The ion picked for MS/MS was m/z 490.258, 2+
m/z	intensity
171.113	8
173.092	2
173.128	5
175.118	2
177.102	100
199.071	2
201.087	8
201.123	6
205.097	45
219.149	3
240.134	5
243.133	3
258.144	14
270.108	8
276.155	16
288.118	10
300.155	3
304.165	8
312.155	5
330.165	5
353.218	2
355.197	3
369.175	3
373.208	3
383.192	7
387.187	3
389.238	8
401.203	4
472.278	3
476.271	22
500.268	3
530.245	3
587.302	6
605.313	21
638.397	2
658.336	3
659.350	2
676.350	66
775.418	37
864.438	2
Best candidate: GFVAESLEK
ID confidence: secure
Formula: C44H70N10O15
Bonds covered: 6 of 8
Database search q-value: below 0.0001
Protein's organism: Pseudomonas aeruginosa
Order taken from the database: G1-F2, E8-K9
Peak identities: {"171.113": "internal VA", "173.092": "internal AE-CO", "173.128": "internal SL-CO", "177.102": "a2", "201.087": "internal AE", "201.123": "internal SL", "205.097": "b2", "243.133": "internal LE", "258.144": "y2-H2O", "270.108": "internal AES-H2O", "276.155": "y2", "288.118": "internal AES", "300.155": "internal VAE", "304.165": "b3", "330.165": "y6-NH3²⁺", "387.187": "internal VAES", "389.238": "y3", "401.203": "internal AESL", "476.271": "y4", "587.302": "y5-H2O", "605.313": "y5", "658.336": "y6-H2O", "676.350": "y6", "775.418": "y7"}

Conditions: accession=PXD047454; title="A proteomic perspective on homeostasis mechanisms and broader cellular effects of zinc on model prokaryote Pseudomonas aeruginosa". Sample from Pseudomonas aeruginosa PAO1. Recorded for this sample: material: cells; medium: M9 minimal medium; time: 16 h (mid-log phase). Proteins were cut into peptides with trypsin. MS/MS acquired on Q Exactive.